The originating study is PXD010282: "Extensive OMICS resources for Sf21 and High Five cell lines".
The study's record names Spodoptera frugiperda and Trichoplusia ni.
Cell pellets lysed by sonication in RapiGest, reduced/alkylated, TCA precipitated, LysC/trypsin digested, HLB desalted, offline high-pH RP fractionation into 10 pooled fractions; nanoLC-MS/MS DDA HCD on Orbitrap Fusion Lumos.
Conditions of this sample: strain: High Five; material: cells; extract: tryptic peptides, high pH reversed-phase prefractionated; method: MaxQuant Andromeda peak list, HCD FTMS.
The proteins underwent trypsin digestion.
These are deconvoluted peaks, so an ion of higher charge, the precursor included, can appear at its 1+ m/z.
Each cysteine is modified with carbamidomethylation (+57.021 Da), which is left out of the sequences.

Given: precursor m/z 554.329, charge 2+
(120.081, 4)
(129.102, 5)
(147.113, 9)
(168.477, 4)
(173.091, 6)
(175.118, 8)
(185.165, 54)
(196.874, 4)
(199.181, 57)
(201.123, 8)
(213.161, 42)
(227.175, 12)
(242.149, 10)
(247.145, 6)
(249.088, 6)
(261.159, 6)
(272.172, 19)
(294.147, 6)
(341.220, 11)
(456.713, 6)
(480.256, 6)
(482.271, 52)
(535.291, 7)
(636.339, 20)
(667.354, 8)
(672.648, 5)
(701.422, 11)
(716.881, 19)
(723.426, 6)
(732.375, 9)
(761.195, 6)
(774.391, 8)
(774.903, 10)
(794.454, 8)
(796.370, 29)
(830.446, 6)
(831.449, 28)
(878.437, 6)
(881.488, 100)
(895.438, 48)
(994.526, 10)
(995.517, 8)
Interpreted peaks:
881.49  y8
199.18  a2
482.27  y4
227.18  b2
147.11  y1
794.45  y7
129.10  y1-H2O
Best candidate: LLSAQLPHTK
Est. probability: 0.98
Not ruled out: n/a
Matched intensity: 35%; Backbone bonds with an ion: 4 of 9; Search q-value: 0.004; From protein: Uncharacterized protein LOC113493908 (LOC113493908, A0A7E5VHR1); Location: 919-928; Species: Trichoplusia ni